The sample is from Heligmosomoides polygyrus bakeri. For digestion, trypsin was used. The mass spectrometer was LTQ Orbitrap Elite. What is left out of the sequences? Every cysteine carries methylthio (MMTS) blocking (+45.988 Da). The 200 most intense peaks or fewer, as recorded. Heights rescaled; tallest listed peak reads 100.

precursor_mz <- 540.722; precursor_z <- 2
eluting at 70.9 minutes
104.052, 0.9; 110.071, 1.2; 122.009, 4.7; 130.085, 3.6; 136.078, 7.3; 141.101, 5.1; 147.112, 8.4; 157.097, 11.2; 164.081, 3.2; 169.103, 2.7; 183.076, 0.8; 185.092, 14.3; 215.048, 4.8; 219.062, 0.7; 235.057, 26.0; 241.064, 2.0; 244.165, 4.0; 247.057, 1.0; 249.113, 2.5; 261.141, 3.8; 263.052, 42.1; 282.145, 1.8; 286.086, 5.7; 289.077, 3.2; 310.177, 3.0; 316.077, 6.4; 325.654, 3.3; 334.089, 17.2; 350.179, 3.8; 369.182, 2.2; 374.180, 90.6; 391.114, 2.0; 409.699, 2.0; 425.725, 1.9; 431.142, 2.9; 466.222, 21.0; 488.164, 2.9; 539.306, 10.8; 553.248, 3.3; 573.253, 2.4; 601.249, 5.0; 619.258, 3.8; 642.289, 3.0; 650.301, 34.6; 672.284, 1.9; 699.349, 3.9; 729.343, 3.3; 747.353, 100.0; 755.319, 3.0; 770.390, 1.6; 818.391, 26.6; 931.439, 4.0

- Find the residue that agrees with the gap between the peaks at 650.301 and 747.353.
  Gap: 97.052 | Match: proline (P) | Residue mass: 97.053

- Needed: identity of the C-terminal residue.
  Residue: lysine (K).

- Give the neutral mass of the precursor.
  1079.429 Da, where the mass equals 2 times (m/z − 1.00728).

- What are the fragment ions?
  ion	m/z
y1+ +K	147.112
y5+	553.248
y6+ +P	650.301
y6++	325.654
y7+ +P	747.353
y7++	374.180
y8+ +A	818.391
y8++	409.699
y9+ +P(+15.99)	931.439
b2+ +CP(+15.99)	263.052
b3+ +A	334.089
b4+ +P	431.142
y1-NH3+	130.085
y7-H2O+	729.343
b3-H2O+	316.077
a1+	122.009
a2+	235.057
internal P(+15.99)A-CO	157.097
internal P(+15.99)A	185.092
internal P(+15.99)AP	282.145
internal PSGC	391.114
internal PPSGC	488.164
internal PPSGCI	601.249

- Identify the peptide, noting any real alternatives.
  CP(+15.99)APPSGCIK
Confidence in the match: highly likely, 90%
Competing matches: none

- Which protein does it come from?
  Col_cuticle_N domain-containing protein (HPBE_LOCUS9890, A0A183FQ99), residues 153 to 162.

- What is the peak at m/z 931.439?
  m/z 931.439: y9+, the last 9 residues (PAPPSGCIK), charge 1+.

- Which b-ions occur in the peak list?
  b2, b3 and b4.